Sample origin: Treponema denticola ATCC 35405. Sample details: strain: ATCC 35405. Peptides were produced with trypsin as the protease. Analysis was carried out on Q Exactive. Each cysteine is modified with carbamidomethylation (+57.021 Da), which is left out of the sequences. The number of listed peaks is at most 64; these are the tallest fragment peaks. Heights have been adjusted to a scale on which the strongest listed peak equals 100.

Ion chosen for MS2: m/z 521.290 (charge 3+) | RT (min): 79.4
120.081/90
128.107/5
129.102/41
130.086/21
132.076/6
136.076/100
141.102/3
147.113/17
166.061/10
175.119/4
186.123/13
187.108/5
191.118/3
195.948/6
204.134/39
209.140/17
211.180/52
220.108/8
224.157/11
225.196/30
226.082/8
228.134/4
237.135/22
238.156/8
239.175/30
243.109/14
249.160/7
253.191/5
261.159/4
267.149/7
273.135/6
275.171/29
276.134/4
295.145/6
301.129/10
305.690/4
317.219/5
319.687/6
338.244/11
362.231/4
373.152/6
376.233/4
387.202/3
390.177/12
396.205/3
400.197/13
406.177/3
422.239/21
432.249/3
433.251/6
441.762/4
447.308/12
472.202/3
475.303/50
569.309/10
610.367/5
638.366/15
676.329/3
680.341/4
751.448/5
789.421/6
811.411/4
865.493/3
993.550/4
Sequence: (+26)-VIVHYINQFFAGK
Reliability: strong
Modified residues: an acetaldehyde adduct on the N-terminus | Theoretical neutral mass: 1560.8453 Da | Explained intensity: 82% | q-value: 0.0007 | Protein: Glycine reductase complex selenoprotein GrdB2 (grdB-2, Q73KU8) | Position in protein: 4-16 | Protein's organism: Treponema denticola | Precursor neutral mass: 1560.848 Da
Identified fragments:
* 120.081 = imm. F
* 129.102 = y(1)-H2O
* 130.086 = y(1)-NH3
* 136.076 = imm. Y
* 147.113 = y(1)
* 186.123 = y(2)-H2O
* 187.108 = y(2)-NH3
* 204.134 = y(2)
* 209.140 = int VH-CO
* 211.180 = a(2)
* 228.134 = int IN
* 237.135 = int VH
* 238.156 = b(4)++
* 239.175 = b(2)
* 243.109 = int NQ
* 267.149 = int FF-CO
* 273.135 = int HY-CO
* 275.171 = y(3)
* 276.134 = int QF
* 295.145 = int FF
* 301.129 = int HY
* 319.687 = b(5)++
* 338.244 = b(3)
* 390.177 = int NQF
* 400.197 = int VHY
* 422.239 = y(4)
* 433.251 = b(7)++
* 447.308 = a(4)
* 475.303 = b(4)
* 569.309 = y(5)
* 610.367 = a(5)
* 638.366 = b(5)
* 680.341 = y(6)-NH3
* 751.448 = b(6)
* 811.411 = y(7)
* 865.493 = b(7)
* 993.550 = b(8)